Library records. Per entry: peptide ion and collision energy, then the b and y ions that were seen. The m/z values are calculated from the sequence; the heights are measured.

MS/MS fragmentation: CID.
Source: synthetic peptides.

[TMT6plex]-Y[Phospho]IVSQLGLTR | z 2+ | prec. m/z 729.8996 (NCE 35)
276.1666;1500 <y2>
389.2507;1400 <y3>
446.2722;8901 <y4>
473.1999;7202 <b1>
559.3562;6899 <y5>
586.2839;5601 <b2>
685.3524;9902 <b3>
687.4148;5098 <y6>
772.3844;1899 <b4>
774.4468;10000 <y7>
873.5153;7300 <y8>
900.4429;7100 <b5>
986.5993;8999 <y9>
1013.5270;8101 <b6>
1070.5485;5400 <b7>
1183.6326;3899 <b8>
1284.6802;2100 <b9>

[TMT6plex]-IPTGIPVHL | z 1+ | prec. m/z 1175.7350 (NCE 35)
343.2543;700 <b1>
465.2820;2000 <y4>
541.3547;400 <b3>
598.3762;2800 <b4>
635.3875;300 <y6>
711.4603;10000 <b5>
736.4352;100 <y7>
808.5130;400 <b6>
833.4880;9902 <y8>
907.5814;3601 <b7>
1044.6404;4800 <b8>

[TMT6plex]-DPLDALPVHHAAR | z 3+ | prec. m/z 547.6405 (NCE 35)
175.1190;500 <y1>
227.6297;400 <y4++>
246.1561;300 <y2>
296.1591;3000 <y5++>
317.1932;1200 <y3>
345.1971;1300 <b1>
394.2197;8599 <y7++>
442.2499;600 <b2>
450.7617;700 <y8++>
454.2521;3401 <y4>
486.2803;4900 <y9++>
555.3340;500 <b3>
591.3110;3401 <y5>
594.3347;1400 <b9++>
600.3358;200 <y11++>
648.8622;1899 <y12++>
662.8642;800 <b10++>
670.3609;6699 <b4>
690.3794;1200 <y6>
698.3828;700 <b11++>
733.9013;1300 <b12++>
741.3980;8599 <b5>
787.4322;10000 <y7>
854.4821;5498 <b6>
900.5162;200 <y8>
1050.6033;700 <b8>

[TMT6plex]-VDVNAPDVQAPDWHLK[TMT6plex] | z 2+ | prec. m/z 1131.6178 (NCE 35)
329.2386;300 <b1>
376.2757;1300 <y1>
444.2656;3999 <b2>
489.3598;1801 <y2>
543.3340;1600 <b3>
612.3403;200 <y8++>
626.4187;1801 <y3>
657.3769;4299 <b4>
661.8746;100 <y9++>
728.4140;5298 <b5>
767.9144;400 <y11++>
812.4980;10000 <y4>
825.4668;300 <b6>
860.4544;400 <y13++>
887.4415;900 <b14++>
909.9886;800 <y14++>
927.5250;400 <y5>
940.4937;7100 <b7>
943.9836;700 <b15++>
967.5021;300 <y15++>
1024.5778;5801 <y6>
1039.5621;2300 <b8>
1095.6149;3201 <y7>
1167.6207;2800 <b9>
1223.6735;900 <y8>
1238.6578;4199 <b10>
1322.7418;6201 <y9>
1335.7106;100 <b11>
1437.7688;500 <y10>
1450.7375;6802 <b12>
1534.8215;7202 <y11>
1605.8586;1200 <y12>
1636.8169;900 <b13>
1719.9016;1200 <y13>
1773.8757;800 <b14>
1818.9700;1500 <y14>
1886.9598;700 <b15>
1933.9969;500 <y15>

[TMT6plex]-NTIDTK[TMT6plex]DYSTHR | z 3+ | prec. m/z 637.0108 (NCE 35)
312.1779;100 <y2>
344.2131;400 <b1>
445.2608;300 <b2>
500.2576;200 <y4>
558.3448;500 <b3>
566.3423;300 <b6++>
568.3065;200 <y7++>
618.8303;10000 <y8++>
623.8558;3501 <b7++>
663.3209;2700 <y5>
673.3718;3201 <b4>
676.3438;200 <y9++>
705.3875;400 <b8++>
732.8859;200 <y10++>
748.9035;400 <b9++>
774.4195;200 <b5>
778.3478;200 <y6>
783.4097;500 <y11++>
799.4273;800 <b10++>
867.9568;1500 <b11++>

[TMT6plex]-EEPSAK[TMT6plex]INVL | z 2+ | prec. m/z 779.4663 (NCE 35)
359.2128;1400 <b1>
487.3158;100 <y7++>
488.2554;4399 <b2>
550.8212;2800 <b6++>
585.3082;200 <b3>
600.3635;100 <y9++>
607.3633;2800 <b7++>
664.3847;8999 <b8++>
672.3402;300 <b4>
713.9189;10000 <b9++>
743.3773;400 <b5>
815.5552;500 <y5>
886.5923;300 <y6>
973.6243;300 <y7>
1070.6771;5098 <y8>
1100.6353;200 <b6>
1199.7197;1100 <y9>
1213.7192;200 <b7>

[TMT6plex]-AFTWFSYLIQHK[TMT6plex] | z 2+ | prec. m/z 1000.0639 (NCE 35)
301.2073;1300 <b1>
376.2757;7598 <y1>
448.2757;2900 <b2>
513.3347;7402 <y2>
515.8160;600 <y6++>
549.3234;4199 <b3>
559.3320;300 <y7++>
632.8662;600 <y8++>
641.3932;6099 <y3>
725.9059;600 <y9++>
735.4027;4399 <b4>
754.4773;6201 <y4>
776.4297;500 <y10++>
812.4297;900 <b11++>
849.9639;900 <y11++>
867.5613;4900 <y5>
882.4711;6401 <b5>
969.5032;5698 <b6>
1030.6246;3701 <y6>
1117.6567;7300 <y7>
1132.5665;3601 <b7>
1245.6505;10000 <b8>
1264.7251;7700 <y8>
1358.7346;6602 <b9>
1450.8044;4600 <y9>
1486.7932;5698 <b10>
1551.8522;3301 <y10>
1623.8522;2300 <b11>
1698.9205;2200 <y11>

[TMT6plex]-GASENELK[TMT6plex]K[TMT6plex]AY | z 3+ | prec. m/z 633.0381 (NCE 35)
287.1917;455 <b1>
358.2288;909 <b2>
445.2608;909 <b3>
484.3207;1818 <y4++>
540.8627;10000 <y5++>
574.3034;3637 <b4>
605.3840;2726 <y6++>
610.3762;3182 <y3>
644.3691;2272 <b8++>
662.4055;6818 <y7++>
688.3463;1363 <b5>
726.9268;909 <y8++>
770.4427;4089 <y9++>
805.9614;2272 <y10++>
817.3889;4545 <b6>
930.4730;909 <b7>
967.6341;909 <y4>

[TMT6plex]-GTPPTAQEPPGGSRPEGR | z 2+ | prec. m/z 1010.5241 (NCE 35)
287.1917;222 <b1>
388.2393;2222 <b2>
458.2358;2444 <y4>
614.3369;444 <y5>
669.3315;444 <y13++>
683.3926;1111 <b5>
701.3689;667 <y6>
719.8553;222 <y14++>
754.4297;2444 <b6>
768.3817;667 <y15++>
781.9099;2666 <b14++>
815.4119;667 <y8>
816.9081;10000 <y16++>
867.4319;1111 <y17++>
882.4882;6221 <b7>
894.9575;1777 <b16++>
912.4646;889 <y9>
923.4683;4443 <b17++>
1011.5308;1111 <b8>
1108.5836;222 <b9>
1138.5599;222 <y11>
1266.6185;222 <y12>
1319.6793;667 <b12>
1337.6556;667 <y13>
1535.7561;222 <y15>
1562.8124;3110 <b14>
1632.8088;1333 <y16>
1659.8652;444 <b15>
1788.9078;3999 <b16>
1845.9292;1555 <b17>

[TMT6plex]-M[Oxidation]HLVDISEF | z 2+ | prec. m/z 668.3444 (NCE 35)
295.1288;244 <y2>
363.7121;975 <b4++>
377.2056;122 <b1>
382.1609;732 <y3>
421.2256;5610 <b5++>
477.7676;4146 <b6++>
480.2453;366 <y8++>
495.2449;366 <y4>
514.2645;732 <b2>
521.2836;2317 <b7++>
585.8049;10000 <b8++>
610.2719;488 <y5>
627.3486;1219 <b3>
709.3403;244 <y6>
726.4170;2195 <b4>
841.4440;1219 <b5>
954.5280;2927 <b6>
1041.5601;732 <b7>

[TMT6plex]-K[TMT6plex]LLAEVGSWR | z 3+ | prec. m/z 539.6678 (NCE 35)
175.1190;1270 <y1>
294.2177;4126 <b1++>
350.7597;6982 <b2++>
361.1983;476 <y2>
407.3018;7935 <b3++>
442.8203;3967 <b4++>
448.2303;635 <y3>
505.2518;2698 <y4>
507.3416;10000 <b5++>
556.8758;3333 <b6++>
585.3865;7617 <b7++>
587.4281;952 <b1>
604.3202;5557 <y5>
628.9026;9521 <b8++>
700.5121;476 <b2>
721.9422;2222 <b9++>
733.3628;3491 <y6>
804.3999;5713 <y7>
813.5963;317 <b3>
884.6334;317 <b4>
917.4839;1746 <y8>
1013.6760;476 <b5>
1030.5680;1428 <y9>

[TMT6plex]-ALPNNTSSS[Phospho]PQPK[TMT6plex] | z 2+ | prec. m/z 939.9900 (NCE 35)
301.2073;800 <b1>
376.2757;700 <y1>
414.2914;2400 <b2>
473.3285;6899 <y2>
601.3871;100 <y3>
625.3871;300 <b4>
684.8215;100 <y10++>
698.4398;10000 <y4>
733.3479;300 <y11++>
739.4300;500 <b5>
789.8900;400 <y12++>
840.4777;800 <b6>
865.4382;400 <y5>
927.5097;500 <b7>
1014.5417;600 <b8>
1039.5022;200 <y7>
1140.5499;200 <y8>
1181.5400;200 <b9>
1254.5929;100 <y9>
1368.6357;500 <y10>
1406.6515;1899 <b11>
1465.6886;1300 <y11>
1503.7042;100 <b12>
1578.7726;200 <y12>

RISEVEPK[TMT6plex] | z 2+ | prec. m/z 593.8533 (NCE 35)
270.1924;141 <b2>
357.2245;141 <b3>
357.6927;70 <b6++>
376.2757;704 <y1>
459.2607;141 <y6++>
473.3285;7041 <y2>
486.2671;1760 <b4>
515.8027;282 <y7++>
585.3355;10000 <b5>
602.3711;352 <y3>
701.4395;1549 <y4>
714.3781;4436 <b6>
811.4308;141 <b7>
830.4821;423 <y5>
917.5141;775 <y6>
1030.5981;2676 <y7>